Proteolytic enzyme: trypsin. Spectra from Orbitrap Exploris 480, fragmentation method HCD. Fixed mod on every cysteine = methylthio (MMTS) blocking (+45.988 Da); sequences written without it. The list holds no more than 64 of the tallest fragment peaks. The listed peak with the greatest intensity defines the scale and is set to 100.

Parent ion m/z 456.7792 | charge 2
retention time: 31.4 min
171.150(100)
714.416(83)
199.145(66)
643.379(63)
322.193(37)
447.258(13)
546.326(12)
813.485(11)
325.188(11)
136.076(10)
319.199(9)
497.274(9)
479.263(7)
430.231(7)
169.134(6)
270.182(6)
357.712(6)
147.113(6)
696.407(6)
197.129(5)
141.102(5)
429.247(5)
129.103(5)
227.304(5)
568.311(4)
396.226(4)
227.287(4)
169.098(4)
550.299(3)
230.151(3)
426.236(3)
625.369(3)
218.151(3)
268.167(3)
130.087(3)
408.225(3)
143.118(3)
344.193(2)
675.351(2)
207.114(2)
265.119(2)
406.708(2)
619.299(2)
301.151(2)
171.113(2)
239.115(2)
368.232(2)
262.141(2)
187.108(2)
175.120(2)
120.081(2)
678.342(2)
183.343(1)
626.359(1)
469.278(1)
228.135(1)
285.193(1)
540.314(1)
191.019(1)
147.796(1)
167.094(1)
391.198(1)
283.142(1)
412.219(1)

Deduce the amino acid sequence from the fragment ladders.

The uncharged mass of the precursor at m/z 456.7792 (2+) is 911.544 Da.

y ions read from the C-terminal end; the starting point is water plus a proton (19.018):
y1 147.113: +128.095 = K
y2 218.151: +71.038 = A
y3 319.199: +101.048 = T
y4 447.258: +128.059 = Q
y5 546.326: +99.068 = V
y6 643.379: +97.053 = P
y7 714.416: +71.037 = A
y8 813.485: +99.069 = V
From the final y ion to the whole peptide (MH+): 99.07 = V

b ladder (N-terminus first), start = proton (1.007):
b2 199.145: +198.138 = a mass that would fit V + V
b3 270.182: +71.037 = A

The assignment is VVAPVQTAK, and calculation gives its mass as 911.544 Da.

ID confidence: confident
Fragment annotation:
y1: 147.113
y2: 218.151
y3: 319.199
y4: 447.258
y5: 546.326
y6: 643.379
y6^2: 322.193
y7: 714.416
y7^2: 357.712
y8: 813.485
b2: 199.145
b3: 270.182
y1-H2O: 129.103
y1-NH3: 130.087
y4-H2O: 429.247
y4-NH3: 430.231
y6-H2O: 625.369
y6-NH3: 626.359
y7-H2O: 696.407
a2: 171.150
int. AP-CO: 141.102
int. VA-CO: 143.118
int. AP: 169.098
int. PV-CO: 169.134
int. VA: 171.113
int. PV: 197.129
int. VQ: 228.135
int. VAP: 268.167
int. QTA-H2O: 283.142
int. QTA: 301.151
int. PVQ: 325.188
int. APVQ: 396.226
int. PVQT: 426.236
int. PVQTA: 497.274